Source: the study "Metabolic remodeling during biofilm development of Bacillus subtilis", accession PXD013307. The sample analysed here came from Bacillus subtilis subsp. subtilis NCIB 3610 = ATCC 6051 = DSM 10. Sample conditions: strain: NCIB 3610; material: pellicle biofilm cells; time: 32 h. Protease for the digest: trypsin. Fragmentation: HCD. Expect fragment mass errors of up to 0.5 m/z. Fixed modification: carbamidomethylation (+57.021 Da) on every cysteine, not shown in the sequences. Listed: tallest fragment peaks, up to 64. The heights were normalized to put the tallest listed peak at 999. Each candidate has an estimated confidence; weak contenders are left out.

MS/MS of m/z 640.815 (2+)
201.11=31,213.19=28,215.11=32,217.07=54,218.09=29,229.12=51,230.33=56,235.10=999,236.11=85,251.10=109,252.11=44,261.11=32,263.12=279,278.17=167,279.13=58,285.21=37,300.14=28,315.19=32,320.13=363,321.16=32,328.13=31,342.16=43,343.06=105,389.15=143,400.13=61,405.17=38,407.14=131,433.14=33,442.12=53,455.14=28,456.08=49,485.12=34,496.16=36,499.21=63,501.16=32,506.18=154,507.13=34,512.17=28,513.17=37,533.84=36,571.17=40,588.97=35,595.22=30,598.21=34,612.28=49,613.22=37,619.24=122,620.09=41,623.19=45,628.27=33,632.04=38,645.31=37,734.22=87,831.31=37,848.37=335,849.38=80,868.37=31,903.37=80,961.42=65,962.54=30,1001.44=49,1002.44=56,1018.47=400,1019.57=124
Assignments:
278.17,y2+ +MK
407.14,y3+ +E
506.18,y4+ +V
619.24,y5+ +I
734.22,y6+ +D
848.37,y7+ +N
961.42,y8+ +L
1018.47,y9+ +G
263.12,b2+ +DF
320.13,b3+ +G
433.14,b4+ +L
261.11,y2-NH3+
389.15,y3-H2O+
831.31,y7-NH3+
1001.44,y9-NH3+
235.10,a2+
405.17,a4+
507.13,y4+ iso1
620.09,y5+ iso1
849.38,y7+ iso1
962.54,y8+ iso1
1019.57,y9+ iso1
Match: DFGLNDIVEMK
Est. probability: 99%
Modified residues: none
Theoretical neutral mass: 1279.6118 Da
Backbone bonds with an ion: 8 of 10
From protein: Uncharacterized protein YyzM (yyzM, C0H3V8)
Position in protein: 5-15
Protein's organism: Bacillus subtilis
Observed mass: 1279.615 Da